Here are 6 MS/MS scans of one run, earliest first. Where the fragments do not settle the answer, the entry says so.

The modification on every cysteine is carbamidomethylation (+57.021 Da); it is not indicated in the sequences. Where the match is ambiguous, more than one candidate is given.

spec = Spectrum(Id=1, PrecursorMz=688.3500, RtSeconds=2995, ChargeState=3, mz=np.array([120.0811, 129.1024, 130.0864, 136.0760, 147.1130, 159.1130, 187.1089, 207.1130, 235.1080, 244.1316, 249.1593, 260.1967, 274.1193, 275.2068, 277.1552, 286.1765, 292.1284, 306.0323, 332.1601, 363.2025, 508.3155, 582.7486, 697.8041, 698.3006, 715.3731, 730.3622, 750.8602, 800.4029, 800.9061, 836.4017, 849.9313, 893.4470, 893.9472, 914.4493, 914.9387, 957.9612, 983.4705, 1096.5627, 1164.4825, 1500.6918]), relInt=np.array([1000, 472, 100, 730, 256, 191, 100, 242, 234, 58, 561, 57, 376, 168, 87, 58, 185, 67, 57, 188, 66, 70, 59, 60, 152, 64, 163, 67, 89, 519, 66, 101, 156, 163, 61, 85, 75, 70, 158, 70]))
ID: LYSVVFQEICNRYDKK at M+1
Estimated confidence: 0.99
PTMs: only the fixed ones
Species: Homo sapiens
Neutral mass: 2062.028 Da (M+1 peak)
Matched peaks: {"immonium F": 120.0811, "immonium Y": 136.0760, "a2": 249.1593, "y1-H2O": 129.1024, "internal-IC": 274.1193, "y1": 147.1130, "y2": 275.2068, "y11(2+)": 750.8602, "y14(2+) M+1": 893.9472, "y14(2+)": 893.4470, "y3-NH3(2+)": 187.1089, "y1-NH3": 130.0864, "y12(2+) M+1": 800.9061, "b2": 277.1552, "y7": 983.4705, "y8": 1096.5627, "y12(2+)": 800.4029, "y13(2+)": 849.9313, "internal-SVV": 286.1765}

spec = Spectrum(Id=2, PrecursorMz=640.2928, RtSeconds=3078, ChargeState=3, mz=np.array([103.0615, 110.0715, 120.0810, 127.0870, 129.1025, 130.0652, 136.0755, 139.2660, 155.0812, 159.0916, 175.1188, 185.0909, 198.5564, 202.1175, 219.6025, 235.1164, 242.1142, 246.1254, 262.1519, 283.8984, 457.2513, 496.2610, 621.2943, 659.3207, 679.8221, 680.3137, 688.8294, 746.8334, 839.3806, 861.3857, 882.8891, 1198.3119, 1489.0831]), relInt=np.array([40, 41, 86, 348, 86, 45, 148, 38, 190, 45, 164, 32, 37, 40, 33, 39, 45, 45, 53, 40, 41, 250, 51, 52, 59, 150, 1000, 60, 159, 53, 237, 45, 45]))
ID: GPSWDPFRDW[+15.9949]YPHSR
Estimated confidence: 0.75
Neutral mass: 1917.857 Da
Matched peaks: {"y10(2+)": 688.8294, "a2": 127.0870, "y4": 496.2610, "y13(2+)": 882.8891, "b2": 155.0812, "y1": 175.1188, "y12(2+)": 839.3806, "y10-NH3(2+)": 680.3137, "immonium Y": 136.0755, "immonium F": 120.0810, "y10-H2O(2+)": 679.8221, "y6": 861.3857, "y2": 262.1519, "y5": 659.3207, "immonium W": 159.0916, "b3": 242.1142, "immonium H": 110.0715, "internal-PH": 235.1164, "internal-PS": 185.0909}

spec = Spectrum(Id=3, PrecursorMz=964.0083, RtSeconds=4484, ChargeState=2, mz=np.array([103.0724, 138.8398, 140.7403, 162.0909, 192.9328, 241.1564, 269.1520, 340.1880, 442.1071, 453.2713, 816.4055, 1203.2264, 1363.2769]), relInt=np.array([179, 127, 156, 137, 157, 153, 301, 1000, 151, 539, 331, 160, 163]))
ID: [+26.0157]-ELAILLGM[+15.9949]LDPAEKDEK
Estimated confidence: 0.40
Neutral mass: 1926.002 Da
Matched peaks: {"b3": 340.1880, "b4": 453.2713, "y7": 816.4055, "b2": 269.1520, "a2": 241.1564}

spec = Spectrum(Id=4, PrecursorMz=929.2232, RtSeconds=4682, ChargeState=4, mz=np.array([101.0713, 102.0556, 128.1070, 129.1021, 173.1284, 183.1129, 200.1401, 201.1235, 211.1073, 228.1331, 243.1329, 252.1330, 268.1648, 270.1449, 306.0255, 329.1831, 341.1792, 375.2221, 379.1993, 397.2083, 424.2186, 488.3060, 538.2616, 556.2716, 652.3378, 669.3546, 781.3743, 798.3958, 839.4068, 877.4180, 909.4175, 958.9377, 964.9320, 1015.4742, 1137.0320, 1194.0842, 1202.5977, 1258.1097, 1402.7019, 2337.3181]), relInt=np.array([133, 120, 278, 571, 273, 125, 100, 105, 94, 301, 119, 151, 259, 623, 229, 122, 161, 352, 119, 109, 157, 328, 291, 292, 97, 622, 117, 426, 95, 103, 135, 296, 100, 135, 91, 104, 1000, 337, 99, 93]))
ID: [+42.0106]-LNATNIELATVQPGQNFHMFTKEELEEVIKDI
Estimated confidence: 0.40
Neutral mass: 3712.864 Da
Matched peaks: {"y20(2+)": 1202.5977, "b2": 270.1449, "b6": 669.3546, "b7": 798.3958, "y3": 375.2221, "y21-NH3(2+)": 1258.1097, "y4": 488.3060, "internal-NI": 228.1331, "b5": 556.2716, "b5-H2O": 538.2616, "a1": 128.1070, "internal-TV-CO": 173.1284, "b3": 341.1792, "b4-H2O": 424.2186, "b2-H2O": 252.1330, "immonium Q": 101.0713, "internal-TV-H2O": 183.1129, "internal-TNI": 329.1831, "immonium E": 102.0556, "internal-IE": 243.1329, "b7-NH3": 781.3743, "internal-TV": 201.1235, "y20-NH3(2+)": 1194.0842, "internal-NI-CO": 200.1401}

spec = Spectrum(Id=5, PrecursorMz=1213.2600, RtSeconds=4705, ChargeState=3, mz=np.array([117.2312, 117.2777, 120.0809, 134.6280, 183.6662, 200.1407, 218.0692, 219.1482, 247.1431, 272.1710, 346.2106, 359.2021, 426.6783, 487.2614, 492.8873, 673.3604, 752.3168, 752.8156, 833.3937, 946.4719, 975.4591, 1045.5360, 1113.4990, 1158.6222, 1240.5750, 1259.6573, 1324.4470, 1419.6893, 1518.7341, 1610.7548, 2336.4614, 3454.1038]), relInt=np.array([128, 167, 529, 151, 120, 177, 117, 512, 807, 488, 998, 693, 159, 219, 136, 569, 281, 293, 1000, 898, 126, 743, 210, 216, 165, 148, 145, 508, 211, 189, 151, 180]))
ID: FVVAPGEDMRQ[+0.9840]LADGSMDVVVCTLVLCSVQSPR at M+1
Estimated confidence: 0.65
Other contenders: FVVAPGEDMRQLADGSMDVVVCTLVLCSVQSPR at M+2, probability 0.25
Deamidation and a 13C precursor both add about 1 Da.
Species: Homo sapiens
Neutral mass: 3636.758 Da (M+1 peak)
Matched peaks, assuming the first: {"y7": 833.3937, "b3": 346.2106, "y8": 946.4719, "b2": 247.1431, "y9": 1045.5360, "y3": 359.2021, "y6": 673.3604, "immonium F": 120.0809, "a2": 219.1482, "y12": 1419.6893, "y2": 272.1710, "y4": 487.2614, "y10": 1158.6222, "y29(2+)": 1610.7548, "y11": 1259.6573}

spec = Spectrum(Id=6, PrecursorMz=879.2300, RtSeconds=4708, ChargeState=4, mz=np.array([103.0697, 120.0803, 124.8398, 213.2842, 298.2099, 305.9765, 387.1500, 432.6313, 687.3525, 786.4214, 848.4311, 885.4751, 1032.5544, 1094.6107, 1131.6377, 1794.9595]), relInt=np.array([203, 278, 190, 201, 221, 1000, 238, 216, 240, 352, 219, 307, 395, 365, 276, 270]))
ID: VGTSFSIPVVSDVRELVPSSDPIVFVVGAFAHGK at M+1
Estimated confidence: 0.60
Neutral mass: 3512.891 Da (M+1 peak)
Matched peaks: {"y10": 1032.5544, "y8": 786.4214, "immonium F": 120.0803, "y11": 1131.6377, "y7": 687.3525, "internal-PSSD": 387.1500}

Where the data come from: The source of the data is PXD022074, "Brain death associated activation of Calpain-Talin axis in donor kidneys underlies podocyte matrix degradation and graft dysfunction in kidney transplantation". Biological source: Homo sapiens. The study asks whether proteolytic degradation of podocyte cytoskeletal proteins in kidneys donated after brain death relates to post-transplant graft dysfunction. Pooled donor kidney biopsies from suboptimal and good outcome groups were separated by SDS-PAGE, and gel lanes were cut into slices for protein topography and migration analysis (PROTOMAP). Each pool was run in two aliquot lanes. Proteins were cut into peptides with trypsin. What were the spectra measured on? Q Exactive HF.